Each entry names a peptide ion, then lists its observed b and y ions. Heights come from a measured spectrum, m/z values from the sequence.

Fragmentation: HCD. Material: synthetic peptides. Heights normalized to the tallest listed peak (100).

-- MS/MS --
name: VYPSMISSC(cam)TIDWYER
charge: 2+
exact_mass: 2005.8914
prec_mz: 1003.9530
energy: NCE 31
|| mz || int || Annotation ||
|| 175.119 || 15 || y1 ||
|| 263.139 || 15 || b2 ||
|| 304.162 || 7 || y2 ||
|| 467.225 || 12 || y3 ||
|| 653.304 || 55 || y4 ||
|| 691.348 || 2 || b6 ||
|| 768.331 || 16 || y5 ||
|| 872.887 || 19 || y14++ ||
|| 881.415 || 7 || y6 ||
|| 982.463 || 17 || y7 ||
|| 1142.494 || 20 || y8 ||
|| 1229.526 || 42 || y9 ||
|| 1316.558 || 100 || y10 ||
|| 1429.642 || 30 || y11 ||
|| 1560.682 || 8 || y12 ||
|| 1647.714 || 9 || y13 ||
|| 1744.767 || 9 || y14 ||

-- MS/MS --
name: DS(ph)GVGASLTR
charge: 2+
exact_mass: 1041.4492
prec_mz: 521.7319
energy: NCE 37
|| mz || int || Annotation ||
|| 175.119 || 10 || y1 ||
|| 276.167 || 4 || y2 ||
|| 283.033 || 1 || b2 ||
|| 389.251 || 3 || y3 ||
|| 476.283 || 15 || y4 ||
|| 547.320 || 12 || y5 ||
|| 604.341 || 100 || y6 ||
|| 703.410 || 10 || y7 ||
|| 760.431 || 4 || y8 ||

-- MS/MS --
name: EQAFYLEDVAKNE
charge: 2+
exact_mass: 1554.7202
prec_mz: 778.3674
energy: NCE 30
|| mz || int || Annotation ||
|| 148.060 || 14 || y1 ||
|| 258.108 || 100 || b2 ||
|| 262.103 || 54 || y2 ||
|| 329.146 || 81 || b3 ||
|| 390.198 || 89 || y3 ||
|| 461.235 || 73 || y4 ||
|| 476.214 || 16 || b4 ||
|| 560.304 || 30 || y5 ||
|| 639.277 || 11 || b5 ||
|| 675.331 || 41 || y6 ||
|| 704.841 || 3 || b12++ ||
|| 752.361 || 8 || b6 ||
|| 804.373 || 49 || y7 ||
|| 881.404 || 3 || b7 ||
|| 917.457 || 65 || y8 ||
|| 996.431 || 3 || b8 ||
|| 1080.521 || 68 || y9 ||
|| 1227.589 || 35 || y10 ||
|| 1298.626 || 41 || y11 ||

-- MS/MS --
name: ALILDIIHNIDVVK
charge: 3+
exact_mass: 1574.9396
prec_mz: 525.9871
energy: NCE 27
|| mz || int || Annotation ||
|| 147.113 || 5 || y1 ||
|| 185.128 || 29 || b2 ||
|| 246.181 || 4 || y2 ||
|| 298.213 || 6 || b3 ||
|| 345.250 || 4 || y3 ||
|| 412.735 || 4 || y7++ ||
|| 460.277 || 2 || y4 ||
|| 469.277 || 4 || y8++ ||
|| 502.300 || 1 || b9++ ||
|| 525.819 || 8 || y9++ ||
|| 526.324 || 4 || b5 ||
|| 583.332 || 29 || y10++ ||
|| 639.874 || 70 || y11++ ||
|| 687.404 || 7 || y6 ||
|| 696.417 || 100 || y12++ ||
|| 752.958 || 4 || y13++ ||
|| 824.462 || 12 || y7 ||
|| 937.547 || 6 || y8 ||
|| 1165.658 || 3 || y10 ||

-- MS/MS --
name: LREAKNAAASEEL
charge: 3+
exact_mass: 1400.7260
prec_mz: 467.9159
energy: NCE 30
|| mz || int || Annotation ||
|| 132.102 || 100 || y1 ||
|| 270.192 || 6 || b2 ||
|| 392.227 || 10 || b7++ ||
|| 427.746 || 12 || b8++ ||
|| 463.264 || 14 || b9++ ||
|| 470.272 || 12 || b4 ||
|| 506.780 || 13 || b10++ ||
|| 571.302 || 37 || b11++ ||
|| 598.367 || 8 || b5 ||
|| 635.823 || 40 || b12++ ||
|| 712.410 || 5 || b6 ||
|| 783.447 || 9 || b7 ||
|| 854.484 || 9 || b8 ||
|| 925.521 || 8 || b9 ||